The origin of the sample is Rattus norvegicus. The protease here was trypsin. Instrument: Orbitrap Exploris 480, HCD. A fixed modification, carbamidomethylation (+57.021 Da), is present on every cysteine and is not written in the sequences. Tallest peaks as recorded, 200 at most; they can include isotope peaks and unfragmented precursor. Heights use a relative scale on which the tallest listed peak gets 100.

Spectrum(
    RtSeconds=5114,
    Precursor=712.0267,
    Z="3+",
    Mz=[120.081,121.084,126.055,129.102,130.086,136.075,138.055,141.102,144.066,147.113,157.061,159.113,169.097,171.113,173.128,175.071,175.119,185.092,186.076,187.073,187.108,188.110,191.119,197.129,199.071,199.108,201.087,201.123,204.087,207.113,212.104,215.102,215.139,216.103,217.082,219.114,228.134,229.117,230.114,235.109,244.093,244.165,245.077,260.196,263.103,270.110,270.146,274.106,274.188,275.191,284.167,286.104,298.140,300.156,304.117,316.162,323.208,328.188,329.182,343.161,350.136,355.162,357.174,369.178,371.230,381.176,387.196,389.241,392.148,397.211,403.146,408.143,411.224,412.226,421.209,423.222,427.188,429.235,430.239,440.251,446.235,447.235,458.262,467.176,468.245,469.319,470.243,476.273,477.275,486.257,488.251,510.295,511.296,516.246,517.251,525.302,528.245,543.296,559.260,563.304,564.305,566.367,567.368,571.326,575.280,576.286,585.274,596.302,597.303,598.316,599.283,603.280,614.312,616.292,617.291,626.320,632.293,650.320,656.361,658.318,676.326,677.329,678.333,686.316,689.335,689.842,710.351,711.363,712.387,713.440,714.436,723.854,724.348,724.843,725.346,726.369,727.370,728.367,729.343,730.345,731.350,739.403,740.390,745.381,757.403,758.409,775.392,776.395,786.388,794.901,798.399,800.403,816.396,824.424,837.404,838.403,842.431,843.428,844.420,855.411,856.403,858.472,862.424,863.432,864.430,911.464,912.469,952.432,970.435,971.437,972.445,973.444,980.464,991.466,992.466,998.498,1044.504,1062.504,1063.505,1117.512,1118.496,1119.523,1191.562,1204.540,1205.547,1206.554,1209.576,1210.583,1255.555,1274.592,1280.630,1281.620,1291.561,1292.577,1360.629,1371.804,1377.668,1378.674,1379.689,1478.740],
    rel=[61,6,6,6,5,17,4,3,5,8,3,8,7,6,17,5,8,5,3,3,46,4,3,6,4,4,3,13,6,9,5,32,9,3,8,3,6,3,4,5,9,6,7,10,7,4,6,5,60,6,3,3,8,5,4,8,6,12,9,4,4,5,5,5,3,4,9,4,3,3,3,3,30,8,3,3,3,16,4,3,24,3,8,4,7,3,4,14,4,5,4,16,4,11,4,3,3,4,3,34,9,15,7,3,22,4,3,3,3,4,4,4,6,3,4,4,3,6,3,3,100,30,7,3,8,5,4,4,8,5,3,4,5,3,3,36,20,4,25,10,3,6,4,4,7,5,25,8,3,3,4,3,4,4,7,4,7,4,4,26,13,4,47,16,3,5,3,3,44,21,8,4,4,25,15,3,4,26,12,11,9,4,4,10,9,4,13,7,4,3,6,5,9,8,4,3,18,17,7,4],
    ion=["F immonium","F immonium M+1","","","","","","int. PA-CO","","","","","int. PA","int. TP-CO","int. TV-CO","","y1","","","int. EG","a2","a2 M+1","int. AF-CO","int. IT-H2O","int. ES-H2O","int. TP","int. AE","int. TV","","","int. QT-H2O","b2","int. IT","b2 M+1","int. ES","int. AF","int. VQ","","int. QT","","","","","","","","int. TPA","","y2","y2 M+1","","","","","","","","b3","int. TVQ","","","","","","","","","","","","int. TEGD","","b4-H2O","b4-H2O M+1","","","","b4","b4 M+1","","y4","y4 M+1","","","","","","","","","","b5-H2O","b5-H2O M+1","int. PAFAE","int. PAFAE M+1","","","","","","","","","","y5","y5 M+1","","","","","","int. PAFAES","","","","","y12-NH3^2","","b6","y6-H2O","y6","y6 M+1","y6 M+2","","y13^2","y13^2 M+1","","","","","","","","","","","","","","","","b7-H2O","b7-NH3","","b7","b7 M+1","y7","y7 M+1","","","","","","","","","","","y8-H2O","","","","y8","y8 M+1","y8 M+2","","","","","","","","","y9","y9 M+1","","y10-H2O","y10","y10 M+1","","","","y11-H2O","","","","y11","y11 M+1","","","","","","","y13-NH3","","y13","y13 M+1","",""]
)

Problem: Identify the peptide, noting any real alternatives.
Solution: DVITVQTPAFAESVTEGDVR
Estimated confidence: confident
Alternatives: n/a

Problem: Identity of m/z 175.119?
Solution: m/z 175.119 is assigned as y1, that is, the last residue (R), charge 1+.

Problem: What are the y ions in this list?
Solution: y1, y2, y4, y5, y6, y7, y8, y9, y10, y11 and y13.

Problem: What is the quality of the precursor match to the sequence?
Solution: The expected m/z is 712.0269, making the error -0.3 ppm.

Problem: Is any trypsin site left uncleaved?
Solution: Zero.